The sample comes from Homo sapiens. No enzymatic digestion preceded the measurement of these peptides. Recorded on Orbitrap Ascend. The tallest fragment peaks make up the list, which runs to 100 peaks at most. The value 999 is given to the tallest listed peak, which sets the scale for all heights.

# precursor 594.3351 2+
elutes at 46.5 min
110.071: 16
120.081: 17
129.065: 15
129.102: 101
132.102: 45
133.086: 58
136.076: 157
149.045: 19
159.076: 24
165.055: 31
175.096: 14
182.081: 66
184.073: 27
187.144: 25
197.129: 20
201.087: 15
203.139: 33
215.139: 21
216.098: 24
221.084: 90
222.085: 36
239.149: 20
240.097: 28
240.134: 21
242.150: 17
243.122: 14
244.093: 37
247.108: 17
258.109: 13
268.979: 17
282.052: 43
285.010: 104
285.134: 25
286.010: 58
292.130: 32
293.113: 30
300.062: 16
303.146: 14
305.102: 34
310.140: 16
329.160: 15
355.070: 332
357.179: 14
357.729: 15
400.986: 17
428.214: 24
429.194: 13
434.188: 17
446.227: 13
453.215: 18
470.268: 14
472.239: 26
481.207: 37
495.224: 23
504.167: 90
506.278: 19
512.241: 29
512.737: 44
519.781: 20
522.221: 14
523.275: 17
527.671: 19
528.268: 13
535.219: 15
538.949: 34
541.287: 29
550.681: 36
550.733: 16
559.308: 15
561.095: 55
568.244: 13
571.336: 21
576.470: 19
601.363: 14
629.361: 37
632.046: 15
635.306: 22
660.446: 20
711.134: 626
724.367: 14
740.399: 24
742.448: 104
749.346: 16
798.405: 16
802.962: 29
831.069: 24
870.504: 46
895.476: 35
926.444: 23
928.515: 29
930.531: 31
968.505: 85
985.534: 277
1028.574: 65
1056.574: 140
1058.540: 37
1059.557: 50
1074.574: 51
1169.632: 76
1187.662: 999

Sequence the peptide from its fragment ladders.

The precursor ion (m/z 594.3351, charge 2+) has a neutral mass of 1186.656 Da.

y ladder (C-terminus first), start = water + proton (19.018):
y1 132.102: +113.084 = L/I
y2 203.139: +71.037 = A
y4 446.227: +243.088 = a gap consistent with D + Q, or E + N, or G + W
y5 559.308: +113.081 = L/I
y ion 930.531: +371.223 = a gap (residues unknown)
y ion 1059.557: +129.026 = E
From: last y ion; to: whole peptide (MH+); difference: 128.11 = K

b-ion ladder, read starting at the N-terminus, from a single proton (1.007):
b ion 629.361: +628.354 = a gap (residues unknown)
b ion 742.448: +113.087 = L/I
b ion 870.504: +128.056 = Q
b ion 985.534: +115.030 = D
b ion 1056.574: +71.040 = A
Remaining mass between the last b ion and MH+ - H2O: 113.08 = L/I

Sequence with mass gaps: KE[371.223]LQDAL. I and L are not distinguished.

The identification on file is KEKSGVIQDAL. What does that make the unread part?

Gap 371.223 -> KSGV (371.217)
The peptide's calculated mass is 1186.656 Da.

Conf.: 99%
Matched peaks:
132.102	y1 +L
203.139	y2 +A
446.227	y4 +QD
559.308	y5 +I
930.531	y9
1059.557	y10 +E
629.361	b6
742.448	b7 +I
870.504	b8 +Q
985.534	b9 +D
1056.574	b10 +A
428.214	y4-H2O
429.194	y4-NH3
240.134	b2-H2O
968.505	b9-NH3
519.781	b10-H2O^2+
1028.574	a10
1187.662	precursor